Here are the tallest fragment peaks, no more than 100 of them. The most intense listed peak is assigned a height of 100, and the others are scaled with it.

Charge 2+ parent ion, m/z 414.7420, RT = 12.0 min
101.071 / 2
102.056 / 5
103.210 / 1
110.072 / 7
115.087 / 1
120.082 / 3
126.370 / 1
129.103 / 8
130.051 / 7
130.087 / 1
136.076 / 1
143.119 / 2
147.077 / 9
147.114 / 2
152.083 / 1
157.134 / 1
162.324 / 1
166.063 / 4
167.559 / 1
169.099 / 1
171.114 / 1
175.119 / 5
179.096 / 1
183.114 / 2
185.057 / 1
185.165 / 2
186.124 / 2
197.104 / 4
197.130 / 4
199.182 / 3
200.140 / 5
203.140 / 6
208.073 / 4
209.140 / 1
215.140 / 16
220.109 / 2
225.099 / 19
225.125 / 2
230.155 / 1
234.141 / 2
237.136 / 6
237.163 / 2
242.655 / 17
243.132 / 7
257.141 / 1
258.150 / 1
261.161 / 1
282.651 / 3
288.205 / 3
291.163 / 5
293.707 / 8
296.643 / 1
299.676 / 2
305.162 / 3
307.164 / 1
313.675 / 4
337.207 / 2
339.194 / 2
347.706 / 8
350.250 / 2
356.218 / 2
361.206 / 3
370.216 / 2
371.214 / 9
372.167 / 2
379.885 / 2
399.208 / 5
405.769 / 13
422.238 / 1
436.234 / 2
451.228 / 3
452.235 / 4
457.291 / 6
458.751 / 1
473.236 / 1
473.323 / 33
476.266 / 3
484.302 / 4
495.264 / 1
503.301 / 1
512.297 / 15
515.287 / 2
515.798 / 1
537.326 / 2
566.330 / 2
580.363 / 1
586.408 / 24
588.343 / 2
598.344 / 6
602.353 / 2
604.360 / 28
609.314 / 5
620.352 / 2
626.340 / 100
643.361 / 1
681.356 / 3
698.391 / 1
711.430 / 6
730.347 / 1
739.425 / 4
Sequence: ARNGLNIA
Conf.: probable
Not ruled out: none
PTMs: none
Bonds covered: 3 of 7
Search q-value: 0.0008
Assigned peaks: [(203.140, "y2"), (305.162, "b6-NH3++"), (313.675, "b6++"), (370.216, "b7++"), (484.302, "a5"), (512.297, "b5"), (598.344, "a6"), (609.314, "b6-NH3"), (626.340, "b6"), (711.430, "a7"), (739.425, "b7")]

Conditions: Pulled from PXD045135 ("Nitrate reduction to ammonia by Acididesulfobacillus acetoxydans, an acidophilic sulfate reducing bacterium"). Source organism: Acididesulfobacillus acetoxydans. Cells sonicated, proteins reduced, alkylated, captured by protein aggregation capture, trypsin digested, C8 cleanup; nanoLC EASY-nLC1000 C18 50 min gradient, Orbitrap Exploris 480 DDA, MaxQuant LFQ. Recorded for this sample: strain: DSM 29876; material: cells; medium: anoxic basal medium with glycerol and yeast extract; time: mid-exponential phase; treatment: sulfate as electron acceptor (20 mM sulfate). The proteins were cleaved with trypsin. Instrument = Orbitrap Exploris 480; fragmentation = HCD.